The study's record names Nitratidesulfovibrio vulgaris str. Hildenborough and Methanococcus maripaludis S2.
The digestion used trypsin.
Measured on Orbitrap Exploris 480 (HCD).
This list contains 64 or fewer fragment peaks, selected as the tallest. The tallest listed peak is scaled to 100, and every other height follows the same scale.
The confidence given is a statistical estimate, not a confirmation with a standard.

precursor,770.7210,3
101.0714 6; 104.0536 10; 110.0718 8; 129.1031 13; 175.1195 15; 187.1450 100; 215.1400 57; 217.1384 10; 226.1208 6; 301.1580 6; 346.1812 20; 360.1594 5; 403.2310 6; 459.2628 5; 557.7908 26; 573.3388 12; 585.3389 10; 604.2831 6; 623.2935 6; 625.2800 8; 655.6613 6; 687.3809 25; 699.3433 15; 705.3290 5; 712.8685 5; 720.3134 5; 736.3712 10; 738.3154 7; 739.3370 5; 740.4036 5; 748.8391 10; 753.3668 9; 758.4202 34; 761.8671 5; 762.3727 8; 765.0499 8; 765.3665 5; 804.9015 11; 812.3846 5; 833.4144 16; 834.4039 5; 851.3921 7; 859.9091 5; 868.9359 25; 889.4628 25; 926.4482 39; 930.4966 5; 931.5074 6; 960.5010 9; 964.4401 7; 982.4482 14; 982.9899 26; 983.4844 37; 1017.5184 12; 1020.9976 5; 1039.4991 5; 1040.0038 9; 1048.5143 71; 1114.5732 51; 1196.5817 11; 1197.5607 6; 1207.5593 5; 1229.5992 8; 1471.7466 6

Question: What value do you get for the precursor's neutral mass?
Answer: 2309.141 Da, where the mass equals 3 times (m/z − 1.00728).

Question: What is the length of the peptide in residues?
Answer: It contains 23 residues.

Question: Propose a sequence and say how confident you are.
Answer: TIMIDAGHGGKDPGAMANGIVER, 99%

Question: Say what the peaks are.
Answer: 187.1450 (a2); 1048.5143 (y21²⁺); 215.1400 (b2); 1114.5732 (y11); 926.4482 (y19²⁺); 983.4844 (y20²⁺ M+1); 758.4202 (y7); 557.7908 (y11²⁺); 982.9899 (y20²⁺); 687.3809 (y6); 889.4628 (y8); 868.9359 (y18²⁺); 346.1812 (b3); 833.4144 (y17²⁺); 699.3433 (y14-NH3²⁺); 175.1195 (y1); 1017.5184 (y10); 573.3388 (y5); 1196.5817 (b12); 804.9015 (y16²⁺); 736.3712 (y15²⁺); 104.0536 (M immonium); 960.5010 (y9); 1040.0038 (y21-NH3²⁺); 1229.5992 (y12); 765.0499 (p-NH3³⁺); 110.0718 (H immonium); 1471.7466 (y15); 655.6613 (y20³⁺); 226.1208 (int PGA); 403.2310 (y3); 812.3846 (b17²⁺); 1039.4991 (y21-H2O²⁺); 360.1594 (int MID); 459.2628 (b4); 740.4036 (y7-H2O)